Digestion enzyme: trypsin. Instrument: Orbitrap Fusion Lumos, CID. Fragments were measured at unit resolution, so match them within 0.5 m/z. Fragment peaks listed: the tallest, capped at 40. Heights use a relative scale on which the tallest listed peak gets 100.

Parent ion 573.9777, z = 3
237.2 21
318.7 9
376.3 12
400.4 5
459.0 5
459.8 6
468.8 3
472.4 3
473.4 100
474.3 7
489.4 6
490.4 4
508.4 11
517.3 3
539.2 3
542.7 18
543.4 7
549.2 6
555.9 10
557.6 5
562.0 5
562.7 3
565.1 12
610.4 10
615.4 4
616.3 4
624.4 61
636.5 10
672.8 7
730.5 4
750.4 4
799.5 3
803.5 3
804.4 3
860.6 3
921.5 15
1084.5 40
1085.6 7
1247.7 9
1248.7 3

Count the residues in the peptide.
It contains 12 residues.

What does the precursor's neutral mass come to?
The calculation (m/z − 1.00728) × 3 returns 1718.911 Da.

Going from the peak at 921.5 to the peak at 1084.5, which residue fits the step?
Gap of 163.0 observed, consistent with residue mass 163.1 for tyrosine (Y).

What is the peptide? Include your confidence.
LFGYEPTIYYPK[TMT6plex]
Estimated confidence: high, 99%

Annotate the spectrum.
y1 = 376.3, y2 = 473.4, y2^2 = 237.2, y3 = 636.5, y3^2 = 318.7, y4 = 799.5, y4^2 = 400.4, y7^2 = 555.9, y10^2 = 730.5, b5 = 610.4, b8 = 921.5, b9 = 1084.5, b9^2 = 542.7, b10 = 1247.7, b10^2 = 624.4, b10-H2O^2 = 615.4, y2 isotope = 474.3, b9 isotope = 1085.6, b10 isotope = 1248.7

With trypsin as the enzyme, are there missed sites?
There are none.

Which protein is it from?
NAD(P)H-hydrate epimerase (NAXE, Q8NCW5), residues 133 to 144.

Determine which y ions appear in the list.
y1, y2, y3, y4, y7 and y10.